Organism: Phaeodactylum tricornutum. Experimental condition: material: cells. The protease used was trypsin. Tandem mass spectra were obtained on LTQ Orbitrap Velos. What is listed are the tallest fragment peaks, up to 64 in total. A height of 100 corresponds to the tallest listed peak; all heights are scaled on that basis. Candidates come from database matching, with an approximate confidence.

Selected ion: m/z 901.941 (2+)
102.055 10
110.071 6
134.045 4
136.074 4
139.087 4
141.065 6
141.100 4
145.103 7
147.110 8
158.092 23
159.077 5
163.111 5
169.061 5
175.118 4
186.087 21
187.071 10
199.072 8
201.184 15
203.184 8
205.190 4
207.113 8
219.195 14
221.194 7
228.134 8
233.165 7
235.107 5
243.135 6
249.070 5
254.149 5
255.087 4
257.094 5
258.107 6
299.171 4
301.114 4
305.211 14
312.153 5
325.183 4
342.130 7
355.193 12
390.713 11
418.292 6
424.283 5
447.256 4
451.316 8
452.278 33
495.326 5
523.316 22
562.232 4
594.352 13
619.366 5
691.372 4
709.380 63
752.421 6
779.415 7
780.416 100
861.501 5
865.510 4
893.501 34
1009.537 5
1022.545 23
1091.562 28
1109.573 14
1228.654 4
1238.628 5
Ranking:
* [iTRAQ8plex]-FAADAIESFINADD, probability 99%
Theoretical neutral mass: 1801.8677 Da
Explained intensity: 70%
Cleavages seen: 10 of 13
Protein match: Clathrin heavy chain (CHC, B7G4Y3)
Position in protein: 1131-1144
Precursor neutral mass: 1801.867 Da
Specificity: one end was not made by the enzyme
Residues whose order the peaks leave open: F9-A12
Ion assignments: 102.055 -> imm(E), 134.045 -> y1, 158.092 -> NA-CO internal, 159.077 -> AD-CO internal, 186.087 -> NA internal, 187.071 -> AD internal, 207.113 -> SF-CO internal, 228.134 -> IN internal, 235.107 -> SF internal, 243.135 -> IE internal, 249.070 -> y2, 258.107 -> AAD internal, 299.171 -> INA internal, 301.114 -> NAD internal, 305.211 -> cleaved tag, 424.283 -> a1, 452.278 -> b1, 495.326 -> a2, 523.316 -> b2, 594.352 -> b3, 691.372 -> b4-H2O, 709.380 -> b4, 752.421 -> a5, 780.416 -> b5, 865.510 -> a6, 893.501 -> b6, 1022.545 -> b7, 1091.562 -> b8-H2O, 1109.573 -> b8, 1238.628 -> b9-H2O